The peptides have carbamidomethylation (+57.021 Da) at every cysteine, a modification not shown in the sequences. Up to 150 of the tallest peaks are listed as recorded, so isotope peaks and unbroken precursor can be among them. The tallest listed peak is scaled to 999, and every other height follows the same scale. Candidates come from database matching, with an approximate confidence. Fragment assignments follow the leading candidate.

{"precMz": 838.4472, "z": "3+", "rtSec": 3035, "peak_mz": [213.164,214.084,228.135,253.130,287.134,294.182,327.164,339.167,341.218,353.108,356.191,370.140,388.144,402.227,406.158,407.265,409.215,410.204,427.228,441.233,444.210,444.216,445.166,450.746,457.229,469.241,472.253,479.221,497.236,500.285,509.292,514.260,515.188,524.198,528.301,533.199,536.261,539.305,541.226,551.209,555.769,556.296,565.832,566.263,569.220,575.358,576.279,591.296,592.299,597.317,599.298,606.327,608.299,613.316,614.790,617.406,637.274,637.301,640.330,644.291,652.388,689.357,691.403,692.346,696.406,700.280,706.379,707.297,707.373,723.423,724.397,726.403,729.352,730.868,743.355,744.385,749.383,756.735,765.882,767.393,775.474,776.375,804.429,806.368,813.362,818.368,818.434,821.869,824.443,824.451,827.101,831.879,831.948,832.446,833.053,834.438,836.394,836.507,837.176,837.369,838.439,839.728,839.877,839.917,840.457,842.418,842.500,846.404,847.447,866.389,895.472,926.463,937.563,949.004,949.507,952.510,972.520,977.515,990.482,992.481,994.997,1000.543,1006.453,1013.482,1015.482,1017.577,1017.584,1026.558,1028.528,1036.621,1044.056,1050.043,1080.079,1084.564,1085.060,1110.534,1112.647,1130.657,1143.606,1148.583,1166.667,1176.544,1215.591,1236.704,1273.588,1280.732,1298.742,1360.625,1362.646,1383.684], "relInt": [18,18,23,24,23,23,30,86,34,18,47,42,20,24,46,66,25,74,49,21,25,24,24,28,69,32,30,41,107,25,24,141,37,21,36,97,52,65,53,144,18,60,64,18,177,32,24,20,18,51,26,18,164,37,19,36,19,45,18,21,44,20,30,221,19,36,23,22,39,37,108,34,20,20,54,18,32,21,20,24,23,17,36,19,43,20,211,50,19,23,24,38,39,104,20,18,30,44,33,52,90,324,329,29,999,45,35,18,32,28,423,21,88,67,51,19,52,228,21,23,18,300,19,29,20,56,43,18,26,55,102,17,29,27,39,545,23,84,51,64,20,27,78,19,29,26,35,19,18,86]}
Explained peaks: 228.135 is b2 | 253.130 is y2 | 287.134 is internal-QAS | 294.182 is internal-PPV | 339.167 is b3-NH3 | 356.191 is b3 | 407.265 is internal-LPPV | 409.215 is b4-H2O | 410.204 is b4-NH3 | 427.228 is b4 | 497.236 is b5-NH3 | 514.260 is b5 | 536.261 is y4 | 575.358 is internal-PPVLPA | 599.298 is y11-H2O++ | 608.299 is y11++ | 617.406 is internal-PLPPVL | 692.346 is y13++ | 696.406 is a7 | 706.379 is b7-H2O | 707.373 is b7-NH3 | 724.397 is b7 | 804.429 is b8-NH3 | 818.434 is y7 | 832.446 is precursor-H2O+++ | 895.472 is y17++ | 990.482 is y9 | 1000.543 is y19++ | 1017.577 is b10 | 1044.056 is y20++ | 1112.647 is b11-H2O | 1130.657 is b11 | 1143.606 is y22++ | 1215.591 is y11 | 1280.732 is b13-H2O | 1298.742 is b13 | 1383.684 is y13
Candidates, best first:
1) QVQASPLPPVLPAPQGDPGKPWPH (fairly high)
Molecular formula: C117H177N31O31
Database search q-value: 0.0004
Peptide ends: one end was not made by the enzyme
Order taken from the database: Q1-V2, P6-L7, P8-V10, P12-A13, P14-Q15, G16-D17, P18-K20, P21-W22, P23-H24

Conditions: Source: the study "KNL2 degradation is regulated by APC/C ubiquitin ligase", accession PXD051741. The sample originates from Arabidopsis thaliana. Sample conditions: extract: IgG bead affinity purification, in-gel tryptic digest. Peptides were produced with trypsin as the protease. What were the spectra measured on? maXis.